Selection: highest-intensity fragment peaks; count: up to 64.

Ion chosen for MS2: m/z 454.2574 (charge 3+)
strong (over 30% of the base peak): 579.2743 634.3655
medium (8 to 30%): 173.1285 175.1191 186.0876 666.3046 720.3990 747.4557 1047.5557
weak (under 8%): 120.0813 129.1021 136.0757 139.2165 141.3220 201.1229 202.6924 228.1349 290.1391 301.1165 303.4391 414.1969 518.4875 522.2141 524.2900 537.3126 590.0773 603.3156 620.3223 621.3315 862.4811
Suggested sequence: ISINADIPFSKR
Chance of being right: 0.99
Modified residues: none; Formula: C61H101N17O18; Monoisotopic mass: 1359.7510 Da; Error: -0.5 ppm; Matched intensity: 66%; Measured neutral mass: 1359.750 Da; Residues the ladder does not order: I1-S2, N4-A5, F9-K11
Matched peaks: y1 at 175.1191 | y4 at 537.3126 | y5 at 634.3655 | y6 at 747.4557 | y7 at 862.4811 | y9 at 1047.5557 | y9++ at 524.2900 | b2 at 201.1229 | a2 at 173.1285 | internal NA at 186.0876 | internal IN at 228.1349 | internal NAD at 301.1165 | internal INAD at 414.1969 | imm. F at 120.0813

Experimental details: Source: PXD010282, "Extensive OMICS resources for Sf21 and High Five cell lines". The study covers Spodoptera frugiperda and Trichoplusia ni. Sample conditions: strain: High Five; material: cells; extract: tryptic peptides, high pH reversed-phase prefractionated; method: MaxQuant Andromeda peak list, HCD FTMS. The digest was prepared with trypsin. Fragment peaks have been charge-reduced to 1+ wherever their charge could be determined.